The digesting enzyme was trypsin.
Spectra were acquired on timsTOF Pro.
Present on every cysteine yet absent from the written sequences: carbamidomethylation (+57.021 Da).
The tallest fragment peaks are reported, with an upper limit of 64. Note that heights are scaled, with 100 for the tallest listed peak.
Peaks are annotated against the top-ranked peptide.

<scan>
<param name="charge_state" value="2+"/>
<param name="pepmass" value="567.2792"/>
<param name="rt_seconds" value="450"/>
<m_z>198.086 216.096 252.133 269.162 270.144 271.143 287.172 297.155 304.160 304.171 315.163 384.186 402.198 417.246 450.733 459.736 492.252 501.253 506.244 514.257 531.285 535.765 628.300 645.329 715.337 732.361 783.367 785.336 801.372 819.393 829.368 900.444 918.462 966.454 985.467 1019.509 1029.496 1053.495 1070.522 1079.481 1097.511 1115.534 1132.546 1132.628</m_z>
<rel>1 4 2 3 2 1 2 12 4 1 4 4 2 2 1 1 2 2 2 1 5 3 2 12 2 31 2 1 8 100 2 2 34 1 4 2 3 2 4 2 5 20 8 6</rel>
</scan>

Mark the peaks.
198.086 b2-H2O; 216.096 b2; 287.172 a3; 297.155 b3-H2O; 304.160 y2; 315.163 b3; 384.186 b4-H2O; 402.198 b4; 417.246 y3; 450.733 y8-H2O^2; 459.736 y8^2; 501.253 y9-H2O^2; 514.257 y4-NH3; 531.285 y4; 628.300 y5-NH3; 645.329 y5; 715.337 y6-NH3; 732.361 y6; 801.372 y7-H2O; 819.393 y7; 900.444 y8-H2O; 918.462 y8; 1019.509 y9

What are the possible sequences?
NTVSSNNLER
Confidence in the match: 99%

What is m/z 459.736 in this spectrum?
The ion y8^2 accounts for m/z 459.736: the last 8 residues (VSSNNLER), charge 2+.

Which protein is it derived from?
Protein NSG2 (NSG2, P53898), residues 78 to 87.